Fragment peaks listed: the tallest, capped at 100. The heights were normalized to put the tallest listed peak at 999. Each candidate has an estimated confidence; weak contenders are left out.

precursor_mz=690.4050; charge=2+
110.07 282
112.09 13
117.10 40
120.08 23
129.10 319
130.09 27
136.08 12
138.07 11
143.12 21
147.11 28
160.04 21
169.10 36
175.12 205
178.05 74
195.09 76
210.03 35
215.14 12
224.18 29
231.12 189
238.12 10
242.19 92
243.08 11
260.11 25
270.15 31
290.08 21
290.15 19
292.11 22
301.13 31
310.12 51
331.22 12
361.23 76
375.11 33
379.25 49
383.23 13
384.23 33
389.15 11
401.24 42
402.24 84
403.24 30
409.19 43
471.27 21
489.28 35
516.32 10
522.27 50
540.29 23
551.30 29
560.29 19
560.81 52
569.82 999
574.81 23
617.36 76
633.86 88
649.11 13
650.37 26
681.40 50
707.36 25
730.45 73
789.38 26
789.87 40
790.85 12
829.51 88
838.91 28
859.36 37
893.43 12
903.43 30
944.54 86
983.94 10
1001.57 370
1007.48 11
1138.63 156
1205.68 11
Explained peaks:
H immonium 110.07
R-NH3 immonium 112.09
y1 175.12
HG internal 195.09
IT internal 215.14
b2-H2O 224.18
b2 242.19
y2 290.15
HGD internal 310.12
b3-H2O 361.23
b3 379.25
HGDV internal 409.19
y4 516.32
b5 551.30
y10-H2O^2 560.81
y10^2 569.82
y5 617.36
y11^2 633.86
p-H2O^2 681.40
y6 730.45
y7 829.51
y8 944.54
y9 1001.57
y10 1138.63
b11 1205.68
Candidates, best first:
1. LKHGDVITIIDR - very strong, 99%
PTMs: none
Formula: C61H106N18O18
Calculated mass: 1378.7932 Da
Cleavages seen: 10 of 11
Order taken from the database: none

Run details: The sample material stems from Homo sapiens. Sample details: treatment: SP1 motif DNA; method: label-free; reduction/alkylation: DTT and iodoacetamide. The protein sample was treated with trypsin for digestion. Method used for fragmentation: HCD.